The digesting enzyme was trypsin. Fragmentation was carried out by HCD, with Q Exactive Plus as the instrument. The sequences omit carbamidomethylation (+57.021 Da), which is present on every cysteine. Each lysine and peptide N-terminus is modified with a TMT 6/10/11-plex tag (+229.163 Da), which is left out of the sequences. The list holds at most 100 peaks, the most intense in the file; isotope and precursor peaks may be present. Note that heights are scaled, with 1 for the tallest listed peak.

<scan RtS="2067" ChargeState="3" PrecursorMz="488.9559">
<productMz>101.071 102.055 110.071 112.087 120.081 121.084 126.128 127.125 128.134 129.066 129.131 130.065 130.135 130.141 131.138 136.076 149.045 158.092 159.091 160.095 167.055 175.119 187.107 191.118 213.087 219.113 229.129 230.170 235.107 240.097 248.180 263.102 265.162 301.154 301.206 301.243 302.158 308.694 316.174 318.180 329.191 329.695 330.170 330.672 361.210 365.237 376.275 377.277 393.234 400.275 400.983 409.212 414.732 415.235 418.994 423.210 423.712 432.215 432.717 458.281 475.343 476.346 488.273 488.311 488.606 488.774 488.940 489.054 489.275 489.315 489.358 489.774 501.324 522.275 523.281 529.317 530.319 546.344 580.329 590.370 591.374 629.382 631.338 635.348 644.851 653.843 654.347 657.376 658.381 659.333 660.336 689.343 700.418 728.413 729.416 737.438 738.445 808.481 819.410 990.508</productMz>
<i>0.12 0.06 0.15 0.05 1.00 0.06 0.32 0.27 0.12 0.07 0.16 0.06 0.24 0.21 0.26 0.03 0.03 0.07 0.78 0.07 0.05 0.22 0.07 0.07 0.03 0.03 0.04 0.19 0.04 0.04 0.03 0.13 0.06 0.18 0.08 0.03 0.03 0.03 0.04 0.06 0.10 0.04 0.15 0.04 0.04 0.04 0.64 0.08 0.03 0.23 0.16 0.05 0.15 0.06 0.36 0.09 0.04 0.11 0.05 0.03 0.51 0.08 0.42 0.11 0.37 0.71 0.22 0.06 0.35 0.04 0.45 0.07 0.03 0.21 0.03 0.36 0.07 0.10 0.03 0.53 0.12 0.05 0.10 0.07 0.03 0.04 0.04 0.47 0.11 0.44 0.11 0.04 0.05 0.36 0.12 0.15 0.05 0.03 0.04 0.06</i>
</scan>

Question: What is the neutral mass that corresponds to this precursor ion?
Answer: 1463.846 Da, found by subtracting 1.00728 from the m/z and multiplying the difference by 3.

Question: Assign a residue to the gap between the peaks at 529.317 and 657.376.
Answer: The match is glutamine (Q): gap 128.059, residue mass 128.059.

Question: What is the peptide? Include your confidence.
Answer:
- AVEQAFDVK [99%]

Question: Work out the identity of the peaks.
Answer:
ion	m/z
imm. Q	101.071
imm. E	102.055
imm. F	120.081
imm. F M+1	121.084
tag reporter	126.128
tag reporter	127.125
tag reporter	128.134
tag reporter	129.131
tag reporter	130.135
tag reporter	130.141
tag reporter	131.138
internal-AF-28	191.118
internal-AF	219.113
intact tag	230.170
internal-FD-28	235.107
internal-FD	263.102
b1	301.206
y1	376.275
y1 M+1	377.277
b2	400.275
y2	475.343
y2 M+1	476.346
a3	501.324
b3	529.317
b3 M+1	530.319
y3	590.370
y3 M+1	591.374
a4	629.382
b4	657.376
b4 M+1	658.381
a5	700.418
b5	728.413
b5 M+1	729.416
y4	737.438
y4 M+1	738.445
y5	808.481
b7	990.508

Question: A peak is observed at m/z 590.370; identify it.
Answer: Peak at m/z 590.370, assigned y3: the last 3 residues (DVK), charge 1+.

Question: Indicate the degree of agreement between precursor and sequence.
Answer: m/z calculated: 488.9536. Resulting error: +4.7 ppm.

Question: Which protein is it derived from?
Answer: Large ribosomal subunit protein uL23 (rplW, A0A6P1ZCS1), residues 42 to 50.

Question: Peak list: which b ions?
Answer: b1, b2, b3, b4, b5 and b7.